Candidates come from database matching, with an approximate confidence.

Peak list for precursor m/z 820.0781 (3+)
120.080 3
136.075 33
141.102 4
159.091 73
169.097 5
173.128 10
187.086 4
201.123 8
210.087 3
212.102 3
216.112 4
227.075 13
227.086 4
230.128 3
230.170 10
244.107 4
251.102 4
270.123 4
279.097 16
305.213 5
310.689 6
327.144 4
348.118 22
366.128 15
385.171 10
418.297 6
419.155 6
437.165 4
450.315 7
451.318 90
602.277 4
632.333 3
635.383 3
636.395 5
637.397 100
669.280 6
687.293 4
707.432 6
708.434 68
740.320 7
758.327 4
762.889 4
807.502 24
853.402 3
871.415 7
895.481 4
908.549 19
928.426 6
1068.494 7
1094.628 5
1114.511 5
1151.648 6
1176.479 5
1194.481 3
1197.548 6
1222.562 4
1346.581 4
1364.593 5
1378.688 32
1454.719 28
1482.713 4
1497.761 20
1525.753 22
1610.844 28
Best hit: YDSAPATDGSGTALGWTVAWK[TMTpro] - high
PTMs: a TMTpro tag on K21
Formula: C105[13C]7H165N25[15N]2O35
Monoisotopic mass: 2457.2137 Da
Mass error: -0.5 ppm
Matched intensity: 66%
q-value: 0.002
Protein: Streptavidin (P22629)
Location: 84-104
Taxon: Streptomyces avidinii
Precursor neutral mass: 2457.212 Da
Stretches of unproven order: Y1-D2, P5-A13
Fragment annotation: 637.397 is y2, 451.318 is y1, 159.091 is W immonium, 708.434 is y3, 136.075 is Y immonium, 807.502 is y4, 348.118 is b3-18, 908.549 is y5, 279.097 is b2, 366.128 is b3, 385.171 is PATD internal, 173.128 is TV-28 internal, 201.123 is TV internal, 310.689 is y2-17^2, 1151.648 is y7, 419.155 is b4-18, 169.097 is AP internal, 305.213 is cleaved tag, 1094.628 is y6, 1176.479 is b13-18, 1364.593 is b15, 251.102 is a2, 141.102 is AP-28 internal, 216.112 is GW-28 internal, 437.165 is b4, 244.107 is GW internal, 1346.581 is b15-18, 1194.481 is b13

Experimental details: The sample was prepared from Rattus norvegicus. Recorded for this sample: material: primary neurons. The proteins underwent trypsin digestion. The mass spectrometer used for acquisition was Orbitrap Exploris 480. Note that fragments of known charge are reported as if singly charged.